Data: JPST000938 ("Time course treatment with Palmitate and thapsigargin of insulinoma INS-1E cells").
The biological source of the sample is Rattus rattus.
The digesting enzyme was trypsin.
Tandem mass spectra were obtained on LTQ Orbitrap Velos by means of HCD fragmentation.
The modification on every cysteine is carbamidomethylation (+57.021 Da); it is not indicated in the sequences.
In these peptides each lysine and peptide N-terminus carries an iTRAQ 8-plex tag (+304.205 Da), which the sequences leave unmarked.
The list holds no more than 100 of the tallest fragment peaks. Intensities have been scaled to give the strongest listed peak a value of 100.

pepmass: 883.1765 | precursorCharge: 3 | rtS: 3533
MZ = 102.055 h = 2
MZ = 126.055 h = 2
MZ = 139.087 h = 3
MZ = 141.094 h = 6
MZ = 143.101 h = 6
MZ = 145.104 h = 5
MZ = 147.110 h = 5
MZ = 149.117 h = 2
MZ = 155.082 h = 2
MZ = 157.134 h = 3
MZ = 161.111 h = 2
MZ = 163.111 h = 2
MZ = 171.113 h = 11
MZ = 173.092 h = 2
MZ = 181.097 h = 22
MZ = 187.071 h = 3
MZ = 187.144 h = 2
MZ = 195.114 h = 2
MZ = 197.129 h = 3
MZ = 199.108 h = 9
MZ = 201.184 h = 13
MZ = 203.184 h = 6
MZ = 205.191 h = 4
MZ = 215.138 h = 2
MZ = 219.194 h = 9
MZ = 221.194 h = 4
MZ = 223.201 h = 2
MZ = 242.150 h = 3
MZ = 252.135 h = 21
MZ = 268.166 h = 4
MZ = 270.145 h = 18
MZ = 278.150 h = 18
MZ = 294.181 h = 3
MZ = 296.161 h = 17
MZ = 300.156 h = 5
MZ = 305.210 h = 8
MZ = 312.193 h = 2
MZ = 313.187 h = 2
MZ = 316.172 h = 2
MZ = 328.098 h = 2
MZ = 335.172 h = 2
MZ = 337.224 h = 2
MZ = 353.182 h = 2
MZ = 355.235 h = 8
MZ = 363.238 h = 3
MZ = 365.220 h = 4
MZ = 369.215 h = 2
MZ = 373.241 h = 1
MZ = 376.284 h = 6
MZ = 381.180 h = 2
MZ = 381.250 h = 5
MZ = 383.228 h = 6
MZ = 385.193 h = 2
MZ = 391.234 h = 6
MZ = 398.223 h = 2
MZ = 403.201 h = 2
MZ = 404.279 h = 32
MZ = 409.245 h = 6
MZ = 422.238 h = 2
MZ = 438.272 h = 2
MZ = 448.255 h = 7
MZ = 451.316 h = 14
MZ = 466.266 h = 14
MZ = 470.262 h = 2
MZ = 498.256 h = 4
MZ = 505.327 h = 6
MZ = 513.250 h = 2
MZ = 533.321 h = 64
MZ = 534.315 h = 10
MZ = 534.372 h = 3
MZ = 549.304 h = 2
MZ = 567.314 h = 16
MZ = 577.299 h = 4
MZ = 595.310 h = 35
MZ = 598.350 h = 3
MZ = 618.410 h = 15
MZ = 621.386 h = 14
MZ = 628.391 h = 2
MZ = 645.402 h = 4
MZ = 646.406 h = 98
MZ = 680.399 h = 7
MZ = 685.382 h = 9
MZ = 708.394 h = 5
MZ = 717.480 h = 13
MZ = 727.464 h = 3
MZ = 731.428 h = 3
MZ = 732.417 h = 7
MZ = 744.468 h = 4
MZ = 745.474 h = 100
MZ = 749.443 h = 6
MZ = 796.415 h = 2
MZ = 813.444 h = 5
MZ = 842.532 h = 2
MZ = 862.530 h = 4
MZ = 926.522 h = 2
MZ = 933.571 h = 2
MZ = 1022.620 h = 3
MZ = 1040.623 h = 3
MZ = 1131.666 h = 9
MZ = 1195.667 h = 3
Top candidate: VELVPPTLGEIPTAIQSM[Oxidation]K
ID confidence: 0.99
PTMs: oxidation on M18
Elemental formula: C105[13C]14H203N27[15N]2O35S
Monoisotopic mass: 2646.5127 Da
Intensity explained: 77%
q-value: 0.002
Source protein: ATP synthase F(0) complex subunit g, mitochondrial (Atp5mg, Q6PDU7)
What each peak is: 102.055 -> immonium E, 155.082 -> internal TA-H2O, 171.113 -> internal LG, 173.092 -> internal TA, 181.097 -> internal PT-H2O, 187.071 -> internal GE, 187.144 -> internal TL-CO, 195.114 -> internal PP, 197.129 -> internal VP, 199.108 -> internal PT, 215.138 -> internal TL, 242.150 -> internal IQ, 252.135 -> internal PTA-H2O, 270.145 -> internal PTA, 278.150 -> internal PPT-H2O, 294.181 -> internal VPP, 296.161 -> internal PPT, 300.156 -> internal LGE, 305.210 -> cleaved tag, 312.193 -> internal PTL, 313.187 -> internal AIQ, 369.215 -> internal PTLG, 376.284 -> a1, 383.228 -> internal IPTA, 398.223 -> y4-H2O++, 404.279 -> b1, 409.245 -> internal PPTL, 451.316 -> y1, 466.266 -> internal PPTLG, 498.256 -> internal PTLGE, 505.327 -> a2, 533.321 -> b2, 534.315 -> b2 M+1, 595.310 -> internal PPTLGE, 598.350 -> y2, 618.410 -> a3, 621.386 -> y3-CH4SO, 628.391 -> b3-H2O, 646.406 -> b3, 685.382 -> y3, 717.480 -> a4, 727.464 -> b4-H2O, 745.474 -> b4, 749.443 -> y4-CH4SO, 796.415 -> y4-NH3, 813.444 -> y4, 842.532 -> b5, 862.530 -> y5-CH4SO, 926.522 -> y5, 933.571 -> y6-CH4SO, 1022.620 -> b7-H2O, 1040.623 -> b7, 1131.666 -> y8-CH4SO, 1195.667 -> y8